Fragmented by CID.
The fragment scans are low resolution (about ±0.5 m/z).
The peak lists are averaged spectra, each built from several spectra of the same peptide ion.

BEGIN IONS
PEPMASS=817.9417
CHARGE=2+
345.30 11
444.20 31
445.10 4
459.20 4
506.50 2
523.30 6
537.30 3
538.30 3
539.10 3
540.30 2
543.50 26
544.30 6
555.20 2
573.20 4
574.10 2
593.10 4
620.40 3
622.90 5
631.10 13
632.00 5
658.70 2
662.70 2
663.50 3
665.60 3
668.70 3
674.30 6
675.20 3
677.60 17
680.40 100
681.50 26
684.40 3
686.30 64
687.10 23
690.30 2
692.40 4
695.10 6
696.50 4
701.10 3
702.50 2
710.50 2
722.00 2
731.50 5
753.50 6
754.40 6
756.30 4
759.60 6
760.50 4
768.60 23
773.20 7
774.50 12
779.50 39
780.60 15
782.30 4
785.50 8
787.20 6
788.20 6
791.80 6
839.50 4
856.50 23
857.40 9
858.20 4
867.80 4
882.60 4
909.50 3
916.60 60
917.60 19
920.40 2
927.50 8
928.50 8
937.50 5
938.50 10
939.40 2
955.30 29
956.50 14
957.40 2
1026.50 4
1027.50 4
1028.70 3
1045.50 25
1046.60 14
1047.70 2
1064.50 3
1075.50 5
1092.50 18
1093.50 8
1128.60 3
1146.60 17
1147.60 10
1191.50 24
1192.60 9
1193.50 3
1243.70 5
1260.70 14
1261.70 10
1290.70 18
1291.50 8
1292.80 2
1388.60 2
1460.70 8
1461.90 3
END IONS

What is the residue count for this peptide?
Length: 14 residues.

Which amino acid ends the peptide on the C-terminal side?
Arginine, symbol R.

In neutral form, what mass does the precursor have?
1633.869 Da, i.e. (m/z − 1.00728) × 2.

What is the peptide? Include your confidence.
  VFQNTEHVHVVGLR - 0.99

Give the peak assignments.
345.30	y3
444.20	y4
445.10	y4 M+1
543.50	y5
573.20	b5-NH3
631.10	y11 2+
680.40	y6
681.50	y6 M+1
768.60	y13 2+
779.50	y7
780.60	y7 M+1
839.50	b7-NH3
856.50	b7
857.40	b7 M+1
916.60	y8
917.60	y8 M+1
927.50	a8
937.50	b8-H2O
938.50	b8-NH3
939.40	b8-NH3 M+1
955.30	b8
1027.50	y9-H2O
1045.50	y9
1046.60	y9 M+1
1075.50	b9-NH3
1092.50	b9
1093.50	b9 M+1
1128.60	y10-H2O
1146.60	y10
1147.60	y10 M+1
1191.50	b10
1192.60	b10 M+1
1243.70	y11-NH3
1260.70	y11
1261.70	y11 M+1
1290.70	b11
1291.50	b11 M+1
1388.60	y12
1460.70	b13

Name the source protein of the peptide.
Chromosome partition protein MukB (mukB, P22523), residues 1452 to 1465.

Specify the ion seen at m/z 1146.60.
m/z 1146.60: y10, the last 10 residues (TEHVHVVGLR), charge 1+.